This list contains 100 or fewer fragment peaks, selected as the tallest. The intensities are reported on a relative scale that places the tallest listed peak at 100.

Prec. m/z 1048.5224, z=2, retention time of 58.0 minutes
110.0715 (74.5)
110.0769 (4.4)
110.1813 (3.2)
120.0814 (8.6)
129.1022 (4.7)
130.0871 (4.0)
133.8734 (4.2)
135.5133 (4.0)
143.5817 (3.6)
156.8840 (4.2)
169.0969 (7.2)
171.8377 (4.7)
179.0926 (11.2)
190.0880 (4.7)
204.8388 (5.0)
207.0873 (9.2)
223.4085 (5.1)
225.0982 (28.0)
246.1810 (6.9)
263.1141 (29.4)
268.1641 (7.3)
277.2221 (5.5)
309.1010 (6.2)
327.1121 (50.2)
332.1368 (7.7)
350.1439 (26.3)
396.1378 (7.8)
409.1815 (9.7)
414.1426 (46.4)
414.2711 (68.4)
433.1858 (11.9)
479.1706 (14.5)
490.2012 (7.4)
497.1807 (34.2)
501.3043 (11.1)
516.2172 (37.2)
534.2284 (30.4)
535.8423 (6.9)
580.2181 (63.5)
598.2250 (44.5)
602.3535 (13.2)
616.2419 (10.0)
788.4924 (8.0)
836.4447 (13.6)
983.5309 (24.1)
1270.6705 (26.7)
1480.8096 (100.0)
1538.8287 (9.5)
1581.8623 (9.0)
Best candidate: [Acetyl]-M[Oxidation]HSTTPISSLFSFTSPAVK (near certain, 99%)
PTMs: acetylation on the N-terminus and oxidation on M1 | Molecular formula: C94H146N22O30S | Calculated monoisotopic mass: 2095.0296 Da | Error: +0.3 ppm | Cleavages seen: 11 of 18 | From protein: Mothers against decapentaplegic homolog 9 (SMAD9, O15198) | Location: 1-19 | Organism: Homo sapiens | Neutral mass: 2095.030 Da
Assignments:
| m/z | ion |
|---|---|
| 110.0715 | H immonium |
| 120.0814 | F immonium |
| 129.1022 | y1-18 |
| 130.0871 | y1-17 |
| 169.0969 | internal PA |
| 207.0873 | internal HS-18 |
| 225.0982 | internal HS |
| 246.1810 | y2 |
| 263.1141 | b2-64 |
| 268.1641 | internal PAV |
| 309.1010 | b2-18 |
| 327.1121 | b2 |
| 350.1439 | b3-64 |
| 396.1378 | b3-18 |
| 414.1426 | b3 |
| 414.2711 | y4 |
| 497.1807 | b4-18 |
| 501.3043 | y5 |
| 598.2250 | b5-18 |
| 602.3535 | y6 |
| 616.2419 | b5 |
| 836.4447 | y8 |
| 983.5309 | y9 |
| 1270.6705 | y12 |
| 1480.8096 | y14 |
| 1581.8623 | y15 |

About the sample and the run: Source organism: Homo sapiens. Protease for the digest: trypsin. For these spectra the fragmentation method was HCD.